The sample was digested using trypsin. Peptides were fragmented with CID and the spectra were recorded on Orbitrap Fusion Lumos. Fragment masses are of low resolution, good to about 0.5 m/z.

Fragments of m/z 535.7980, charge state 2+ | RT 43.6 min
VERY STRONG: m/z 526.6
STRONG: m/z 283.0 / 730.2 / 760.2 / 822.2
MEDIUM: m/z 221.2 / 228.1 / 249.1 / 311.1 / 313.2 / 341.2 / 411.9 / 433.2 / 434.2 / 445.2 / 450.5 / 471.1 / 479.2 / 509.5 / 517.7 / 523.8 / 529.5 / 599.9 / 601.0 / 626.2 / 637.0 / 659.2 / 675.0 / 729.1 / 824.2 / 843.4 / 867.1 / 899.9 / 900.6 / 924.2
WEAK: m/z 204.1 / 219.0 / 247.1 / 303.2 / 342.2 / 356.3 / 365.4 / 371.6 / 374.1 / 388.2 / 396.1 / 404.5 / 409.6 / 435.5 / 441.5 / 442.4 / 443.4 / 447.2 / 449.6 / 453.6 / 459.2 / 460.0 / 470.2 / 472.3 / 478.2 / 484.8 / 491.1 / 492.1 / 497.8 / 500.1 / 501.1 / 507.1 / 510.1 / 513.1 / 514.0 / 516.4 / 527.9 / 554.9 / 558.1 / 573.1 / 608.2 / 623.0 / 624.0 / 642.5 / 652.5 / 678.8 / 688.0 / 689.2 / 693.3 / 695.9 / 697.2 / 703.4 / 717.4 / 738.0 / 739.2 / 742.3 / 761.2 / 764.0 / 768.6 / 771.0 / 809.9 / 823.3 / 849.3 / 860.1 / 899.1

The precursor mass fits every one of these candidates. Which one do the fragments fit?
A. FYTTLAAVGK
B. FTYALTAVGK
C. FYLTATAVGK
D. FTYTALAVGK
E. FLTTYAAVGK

Candidate A. A count of matched b and y ions gives 15 for A, 11 for B, 9 for C, 13 for D and 10 for E.

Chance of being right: 99%
Fragment matches: 204.1 (y2 +GK), 374.1 (y4 +AV), 445.2 (y5 +A), 558.1 (y6 +L), 659.2 (y7 +T), 760.2 (y8 +T), 311.1 (b2 +FY), 411.9 (b3 +T), 513.1 (b4 +T), 626.2 (b5 +L), 697.2 (b6 +A), 924.2 (b9 +AVG), 608.2 (b5-H2O), 283.0 (a2), 526.6 (precursor-H2O++), 761.2 (y8 isotope)